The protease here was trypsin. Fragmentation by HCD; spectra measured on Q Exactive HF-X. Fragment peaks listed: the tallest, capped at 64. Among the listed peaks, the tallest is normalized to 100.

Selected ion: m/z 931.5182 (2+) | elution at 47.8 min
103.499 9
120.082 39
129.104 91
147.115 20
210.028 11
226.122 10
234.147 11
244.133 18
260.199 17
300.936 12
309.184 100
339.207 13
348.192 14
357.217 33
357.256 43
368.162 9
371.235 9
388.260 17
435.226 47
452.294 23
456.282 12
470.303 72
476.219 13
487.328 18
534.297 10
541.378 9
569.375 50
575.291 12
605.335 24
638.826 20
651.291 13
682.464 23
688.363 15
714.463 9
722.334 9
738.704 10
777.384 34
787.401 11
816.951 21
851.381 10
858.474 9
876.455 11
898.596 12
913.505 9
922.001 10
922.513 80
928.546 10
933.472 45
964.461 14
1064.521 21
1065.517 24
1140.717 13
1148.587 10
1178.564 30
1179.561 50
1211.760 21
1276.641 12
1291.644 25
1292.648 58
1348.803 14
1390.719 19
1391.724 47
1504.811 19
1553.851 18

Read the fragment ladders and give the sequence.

The neutral mass calculated from the precursor m/z 931.5182 and charge 2+ is 1861.022 Da.

y series | from C-terminus | start H2O + H+ (19.018):
y1 147.115: +128.097 = K
y2 260.199: +113.084 = L/I
y3 388.260: +128.061 = Q
y4 487.328: +99.068 = V
y6 714.463: +227.135 = maybe A + R, or L/I + N, or Q + V; order not shown
y8 898.596: +184.133 = maybe A + L/I; order not shown
y10 1140.717: +242.121 = maybe E + L/I, or K + N, or N + Q; order not shown
y11 1211.760: +71.043 = A
y12 1348.803: +137.043 = H
Spacing between the final y ion and MH+: 513.23 = a gap, left open

b ladder as read from the N-terminus, with a proton (1.007) as the base:
b 651.291: +650.284 = a gap, left open
b 722.334: +71.043 = A
b 851.381: +129.047 = E
b 964.461: +113.080 = L/I
b 1148.587: +184.126 = maybe A + L/I; order not shown
b 1276.641: +128.054 = Q

Across the two ladders, b 1276.641 to the complement of y 487.328: 99.07 = V

From these steps alone: [gap 513.23]HAEL[gap 184.126]QVVQLK. Any L could be I.

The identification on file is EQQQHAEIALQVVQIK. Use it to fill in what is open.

Gap 513.23 -> EQQQ (513.218)
Gap 184.126 -> AL (184.121)
Peptide mass: 1861.006 Da (calculated).

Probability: 99%
Assigned peaks: y1-H2O = 129.104; y1 = 147.115; y2 = 260.199; b3-H2O = 368.162; y3-NH3 = 371.235; y3 = 388.260; y4-NH3 = 470.303; y4 = 487.328; y5-NH3 = 569.375; b11^2+ = 638.826; b5 = 651.291; b12^2+ = 688.363; y6 = 714.463; b6 = 722.334; b7 = 851.381; b15^2+ = 858.474; y8 = 898.596; parent-H2O^2+ = 922.513; b8 = 964.461; y10 = 1140.717; b10 = 1148.587; y11 = 1211.760; b11 = 1276.641; y12 = 1348.803
Probable co-eluting peptide: IDKIVLNMGVGDAVSNSK (2+, m/z 930.51): y2 = 234.147; y3 = 348.192; b3 = 357.217; y4 = 435.226; y5 = 534.297; y6 = 605.335; b6 = 682.464; y8 = 777.384; y9 = 876.455; y10 = 933.472; y11 = 1064.521; y12 = 1178.564; y13 = 1291.644; y14 = 1390.719